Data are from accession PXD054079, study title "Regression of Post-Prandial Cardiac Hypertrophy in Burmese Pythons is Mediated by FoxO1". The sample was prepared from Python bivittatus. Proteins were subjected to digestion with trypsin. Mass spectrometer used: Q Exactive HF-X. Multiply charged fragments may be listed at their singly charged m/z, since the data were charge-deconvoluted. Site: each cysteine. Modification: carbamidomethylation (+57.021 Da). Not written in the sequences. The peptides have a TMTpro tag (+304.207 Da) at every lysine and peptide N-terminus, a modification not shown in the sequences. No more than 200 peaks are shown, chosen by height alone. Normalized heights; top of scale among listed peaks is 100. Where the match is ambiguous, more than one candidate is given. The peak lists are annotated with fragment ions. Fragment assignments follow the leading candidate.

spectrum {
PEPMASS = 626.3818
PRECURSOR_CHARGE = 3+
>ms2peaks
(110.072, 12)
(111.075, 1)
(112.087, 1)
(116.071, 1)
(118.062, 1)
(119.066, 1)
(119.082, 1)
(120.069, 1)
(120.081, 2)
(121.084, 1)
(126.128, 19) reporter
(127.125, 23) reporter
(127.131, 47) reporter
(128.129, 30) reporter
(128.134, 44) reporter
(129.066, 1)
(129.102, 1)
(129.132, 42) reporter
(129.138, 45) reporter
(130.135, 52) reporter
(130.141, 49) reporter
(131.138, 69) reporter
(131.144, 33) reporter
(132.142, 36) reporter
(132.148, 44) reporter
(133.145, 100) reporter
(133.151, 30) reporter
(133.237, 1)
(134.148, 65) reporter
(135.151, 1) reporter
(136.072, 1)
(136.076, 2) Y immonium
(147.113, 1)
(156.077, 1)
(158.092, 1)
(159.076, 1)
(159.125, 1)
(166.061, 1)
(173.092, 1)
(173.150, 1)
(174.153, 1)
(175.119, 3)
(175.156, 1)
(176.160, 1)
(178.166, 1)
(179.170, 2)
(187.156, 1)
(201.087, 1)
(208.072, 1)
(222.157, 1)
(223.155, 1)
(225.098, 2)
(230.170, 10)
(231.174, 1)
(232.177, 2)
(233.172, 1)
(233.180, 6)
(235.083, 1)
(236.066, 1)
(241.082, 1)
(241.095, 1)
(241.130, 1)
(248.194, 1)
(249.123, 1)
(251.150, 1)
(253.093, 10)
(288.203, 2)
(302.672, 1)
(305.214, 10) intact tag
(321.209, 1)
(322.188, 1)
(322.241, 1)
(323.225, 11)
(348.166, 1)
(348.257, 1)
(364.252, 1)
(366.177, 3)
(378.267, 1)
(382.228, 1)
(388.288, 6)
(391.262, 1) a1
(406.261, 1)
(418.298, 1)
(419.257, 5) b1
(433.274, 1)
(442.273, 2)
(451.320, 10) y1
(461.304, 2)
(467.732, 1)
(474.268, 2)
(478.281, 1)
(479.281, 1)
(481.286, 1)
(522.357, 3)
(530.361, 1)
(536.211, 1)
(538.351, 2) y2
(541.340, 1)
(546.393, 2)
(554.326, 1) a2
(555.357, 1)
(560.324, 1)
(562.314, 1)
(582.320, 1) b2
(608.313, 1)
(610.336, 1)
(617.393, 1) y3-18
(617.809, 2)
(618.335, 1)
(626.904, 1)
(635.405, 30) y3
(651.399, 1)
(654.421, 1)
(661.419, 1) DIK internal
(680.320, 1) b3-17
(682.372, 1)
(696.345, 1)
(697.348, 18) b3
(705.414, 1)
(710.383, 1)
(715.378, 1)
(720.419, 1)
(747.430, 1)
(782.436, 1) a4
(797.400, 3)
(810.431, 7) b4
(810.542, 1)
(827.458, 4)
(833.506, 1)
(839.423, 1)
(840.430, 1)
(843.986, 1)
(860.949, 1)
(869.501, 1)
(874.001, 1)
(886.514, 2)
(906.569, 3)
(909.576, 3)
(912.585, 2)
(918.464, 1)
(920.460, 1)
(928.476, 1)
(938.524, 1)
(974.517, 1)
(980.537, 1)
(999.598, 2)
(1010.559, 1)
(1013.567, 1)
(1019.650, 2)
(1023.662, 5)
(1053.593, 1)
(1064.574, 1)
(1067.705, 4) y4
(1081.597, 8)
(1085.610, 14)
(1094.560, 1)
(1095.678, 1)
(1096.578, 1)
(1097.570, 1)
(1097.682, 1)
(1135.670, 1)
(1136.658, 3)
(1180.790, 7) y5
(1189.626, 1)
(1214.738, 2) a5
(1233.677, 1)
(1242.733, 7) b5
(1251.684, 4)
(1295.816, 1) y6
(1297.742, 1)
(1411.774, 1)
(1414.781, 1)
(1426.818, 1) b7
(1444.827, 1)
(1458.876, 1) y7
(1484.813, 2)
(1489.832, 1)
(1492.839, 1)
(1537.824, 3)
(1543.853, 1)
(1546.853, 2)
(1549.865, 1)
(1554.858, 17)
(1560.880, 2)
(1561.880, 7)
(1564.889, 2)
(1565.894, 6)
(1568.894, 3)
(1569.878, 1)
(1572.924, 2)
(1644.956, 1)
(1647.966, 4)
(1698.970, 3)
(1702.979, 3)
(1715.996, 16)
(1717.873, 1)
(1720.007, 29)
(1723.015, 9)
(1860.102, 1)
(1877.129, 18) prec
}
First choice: NYDIKPSK 99%
Chemical formula: C67[13C]21H144N14[15N]6O23; Matched intensity: 73%; Source protein: Carbonic anhydrase (LOC103054833, A0A9F5N4K4); Residues: 165-172; Taxon: Python bivittatus; Neutral mass: 1876.124 Da; Stretches of unproven order: none